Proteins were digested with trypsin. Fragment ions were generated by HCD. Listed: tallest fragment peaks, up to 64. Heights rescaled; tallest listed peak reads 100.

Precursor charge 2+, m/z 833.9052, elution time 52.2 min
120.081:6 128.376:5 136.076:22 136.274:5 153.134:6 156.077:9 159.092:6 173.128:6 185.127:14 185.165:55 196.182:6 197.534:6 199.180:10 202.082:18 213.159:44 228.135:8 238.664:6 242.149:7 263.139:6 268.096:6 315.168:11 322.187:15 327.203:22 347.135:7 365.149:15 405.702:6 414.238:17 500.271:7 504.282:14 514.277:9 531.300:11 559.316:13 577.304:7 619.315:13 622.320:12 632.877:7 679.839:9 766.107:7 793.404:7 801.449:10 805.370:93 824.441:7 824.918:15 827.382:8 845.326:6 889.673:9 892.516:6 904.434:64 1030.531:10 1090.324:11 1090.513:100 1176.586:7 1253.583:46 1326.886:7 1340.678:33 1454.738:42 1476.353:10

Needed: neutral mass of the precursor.
The m/z less the proton mass (1.00728), all multiplied by 2, is 1665.796 Da.

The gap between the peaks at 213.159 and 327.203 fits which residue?
The distance between the peaks is 114.044, which fits the residue mass of asparagine (N), 114.043.

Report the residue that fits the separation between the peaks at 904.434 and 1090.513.
It works out to 186.079, which fits tryptophan (W) (residue mass 186.079).

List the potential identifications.
VLNSYWVGEDSTYK(+6.02) 0.99

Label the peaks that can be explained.
136.08 [Imm-Y], 153.13 [y1], 159.09 [Imm-W], 185.17 [a2], 202.08 [int. NS], 213.16 [b2], 228.14 [int. LN], 315.17 [int. LNS], 327.20 [b3], 347.14 [int. NSY-18], 365.15 [int. NSY], 414.24 [b4], 504.28 [y4], 577.30 [b5], 619.32 [y5], 805.37 [y7], 824.92 [precursor-18^2+], 904.43 [y8], 1030.53 [b9-18], 1090.51 [y9], 1253.58 [y10]